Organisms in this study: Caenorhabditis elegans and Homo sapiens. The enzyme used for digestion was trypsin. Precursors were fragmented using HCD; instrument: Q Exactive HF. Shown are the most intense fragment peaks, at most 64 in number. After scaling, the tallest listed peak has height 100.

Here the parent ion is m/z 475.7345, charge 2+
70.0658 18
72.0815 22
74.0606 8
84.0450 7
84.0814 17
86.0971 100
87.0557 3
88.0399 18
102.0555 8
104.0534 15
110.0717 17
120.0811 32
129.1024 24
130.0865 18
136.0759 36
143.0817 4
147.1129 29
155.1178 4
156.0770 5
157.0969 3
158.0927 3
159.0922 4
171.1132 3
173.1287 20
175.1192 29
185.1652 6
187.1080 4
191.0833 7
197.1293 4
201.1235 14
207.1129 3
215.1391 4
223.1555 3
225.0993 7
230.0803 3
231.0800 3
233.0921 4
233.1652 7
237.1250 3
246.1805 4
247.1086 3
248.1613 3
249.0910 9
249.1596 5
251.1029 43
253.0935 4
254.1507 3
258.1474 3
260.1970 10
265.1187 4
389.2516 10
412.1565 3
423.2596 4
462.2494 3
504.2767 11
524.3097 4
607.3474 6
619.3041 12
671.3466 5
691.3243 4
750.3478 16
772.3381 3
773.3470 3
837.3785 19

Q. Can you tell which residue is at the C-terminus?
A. Arginine, R.

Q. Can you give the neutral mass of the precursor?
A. 949.454 Da, where the mass equals 2 times (m/z − 1.00728).

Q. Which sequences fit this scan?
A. LSMDDTIR [very strong]

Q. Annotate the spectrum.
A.
86.0971	L/I immonium
175.1192	y1
173.1287	a2
837.3785	y7
88.0399	D immonium
750.3478	y6
104.0534	M immonium
201.1235	b2
619.3041	y5
504.2767	y4
389.2516	y3
74.0606	T immonium
158.0927	y1-NH3

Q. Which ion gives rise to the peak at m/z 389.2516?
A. At m/z 389.2516: y3, corresponding to the last 3 residues (TIR), charge 1+.